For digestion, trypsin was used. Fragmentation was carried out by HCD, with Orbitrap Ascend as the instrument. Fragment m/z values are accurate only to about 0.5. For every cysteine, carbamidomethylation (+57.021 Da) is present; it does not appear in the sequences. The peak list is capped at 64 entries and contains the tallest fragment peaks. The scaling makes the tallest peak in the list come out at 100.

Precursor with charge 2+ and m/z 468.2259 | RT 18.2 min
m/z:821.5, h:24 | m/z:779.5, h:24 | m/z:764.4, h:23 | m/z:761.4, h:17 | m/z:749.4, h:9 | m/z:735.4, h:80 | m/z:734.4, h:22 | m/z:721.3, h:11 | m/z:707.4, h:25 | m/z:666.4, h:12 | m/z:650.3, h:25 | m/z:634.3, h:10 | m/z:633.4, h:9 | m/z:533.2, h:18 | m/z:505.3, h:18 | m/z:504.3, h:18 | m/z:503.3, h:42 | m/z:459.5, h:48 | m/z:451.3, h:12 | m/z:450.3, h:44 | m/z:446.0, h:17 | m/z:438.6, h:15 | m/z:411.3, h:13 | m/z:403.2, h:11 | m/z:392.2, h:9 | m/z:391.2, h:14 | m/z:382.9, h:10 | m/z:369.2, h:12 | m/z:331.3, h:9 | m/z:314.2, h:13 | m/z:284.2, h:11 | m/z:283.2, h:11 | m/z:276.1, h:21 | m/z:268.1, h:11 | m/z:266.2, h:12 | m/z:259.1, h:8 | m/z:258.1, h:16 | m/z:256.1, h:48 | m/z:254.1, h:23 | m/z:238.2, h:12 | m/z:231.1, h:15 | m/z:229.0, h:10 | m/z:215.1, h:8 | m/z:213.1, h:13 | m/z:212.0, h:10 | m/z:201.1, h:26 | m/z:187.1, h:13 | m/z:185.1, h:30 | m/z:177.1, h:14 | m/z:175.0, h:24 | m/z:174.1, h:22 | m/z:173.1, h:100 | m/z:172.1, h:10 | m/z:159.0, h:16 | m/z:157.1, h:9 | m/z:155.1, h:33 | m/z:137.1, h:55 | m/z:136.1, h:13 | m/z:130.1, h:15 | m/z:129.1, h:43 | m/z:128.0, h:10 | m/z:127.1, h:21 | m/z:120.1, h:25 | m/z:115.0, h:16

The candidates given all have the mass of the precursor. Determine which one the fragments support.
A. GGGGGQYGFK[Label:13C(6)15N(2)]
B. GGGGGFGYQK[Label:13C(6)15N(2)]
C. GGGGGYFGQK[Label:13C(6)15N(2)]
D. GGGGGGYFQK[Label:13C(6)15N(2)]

B.

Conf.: 99%
Matched peaks: [(137.1, "y1-H2O"), (459.5, "parent-H2O++"), (503.3, "y4"), (155.1, "y1"), (201.1, "a4"), (707.4, "y6"), (120.1, "immonium F"), (650.3, "y5"), (821.5, "y8"), (764.4, "y7"), (504.3, "y4 isotope"), (115.0, "b2"), (136.1, "immonium Y"), (411.3, "y8++"), (266.2, "y2-NH3"), (283.2, "y2"), (268.1, "b5-H2O"), (172.1, "b3"), (382.9, "y7++"), (229.0, "b4"), (633.4, "y5-NH3")]